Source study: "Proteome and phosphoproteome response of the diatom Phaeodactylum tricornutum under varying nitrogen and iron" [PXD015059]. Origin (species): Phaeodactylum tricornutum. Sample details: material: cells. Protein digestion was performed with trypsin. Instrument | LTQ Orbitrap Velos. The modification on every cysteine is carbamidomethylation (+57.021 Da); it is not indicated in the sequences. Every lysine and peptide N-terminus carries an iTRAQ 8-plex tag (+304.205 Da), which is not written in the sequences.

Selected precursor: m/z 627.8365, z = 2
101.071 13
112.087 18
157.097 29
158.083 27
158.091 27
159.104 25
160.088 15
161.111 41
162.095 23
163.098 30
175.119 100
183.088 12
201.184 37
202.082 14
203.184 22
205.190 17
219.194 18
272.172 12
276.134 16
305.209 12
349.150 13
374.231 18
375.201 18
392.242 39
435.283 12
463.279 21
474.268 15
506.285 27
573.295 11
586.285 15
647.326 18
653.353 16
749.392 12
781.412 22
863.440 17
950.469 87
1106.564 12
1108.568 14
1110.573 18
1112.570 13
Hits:
* SNFQVAER - almost certain, 99%
Modifications: only the fixed ones | Elemental formula: C47[13C]7H87N16[15N]O17 | Calculated mass: 1253.6671 Da | Mass error: -6.9 ppm | Backbone bonds with an ion: 6 of 7 | Observed mass: 1253.658 Da | Order not fixed by the main ion series: A6-E7
Fragment matches:
175.12,y1+
375.20,y3+
474.27,y4+
749.39,y6+
863.44,y7+
392.24,b1+
506.29,b2+
653.35,b3+
781.41,b4+
158.09,y1-NH3+
101.07,immonium Q
112.09,immonium R-NH3
305.21,whole tag